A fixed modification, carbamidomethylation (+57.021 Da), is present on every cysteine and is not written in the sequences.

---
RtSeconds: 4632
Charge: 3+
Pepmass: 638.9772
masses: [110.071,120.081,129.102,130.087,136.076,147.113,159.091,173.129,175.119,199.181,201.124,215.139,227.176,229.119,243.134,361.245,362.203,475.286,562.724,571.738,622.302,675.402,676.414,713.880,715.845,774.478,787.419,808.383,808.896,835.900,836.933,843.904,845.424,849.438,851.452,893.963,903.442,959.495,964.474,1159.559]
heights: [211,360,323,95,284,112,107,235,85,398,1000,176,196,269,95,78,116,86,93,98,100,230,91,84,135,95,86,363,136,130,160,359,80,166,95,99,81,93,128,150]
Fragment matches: y1 +R at 175.119; y6 at 849.438; y7 +D at 964.474; y11(2+) at 715.845; y13(2+) +GQ at 808.383; y14(2+) +A at 843.904; b2 +DL at 229.119; a2 at 201.124; LT internal at 215.139; immonium H at 110.071; immonium F at 120.081; immonium W at 159.091
Best match: DLAGQLTDHDWNLFNR (confidence 0.90)
Calculated monoisotopic mass: 1913.9020 Da
Explained intensity: 46%
Bond coverage: 6 of 15
Source protein: Rap guanine nucleotide exchange factor 3 (Rapgef3, Q8VCC8)
Order not shown by the fragments: D1-L2, G4-Q5, L6-H9, W11-N15
Likely interfering peptide: IILDGLDADNTVTVIAGSK/3 at m/z 639.02, with y1 at 147.113; b2 at 227.176; y4 at 362.203; y5 at 475.286; y7 at 675.402; y8 at 774.478

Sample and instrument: Taxonomy: Mus musculus. The study asks how loss of TNFα in muscle affects myoblast differentiation and which proteins in the TNFα pathway change. Primary myoblasts from floxed control and TNFα conditional knockout mice were differentiated for 2 days, and their nuclear and cytoplasmic proteins were profiled separately. Experimental condition: material: primary myoblasts; genotype: floxed control (Tnf flox); time: 2 days differentiation; extract: nuclear protein fraction. Protein digestion was performed with trypsin. MS instrument: Orbitrap Exploris 480 | fragmentation: HCD.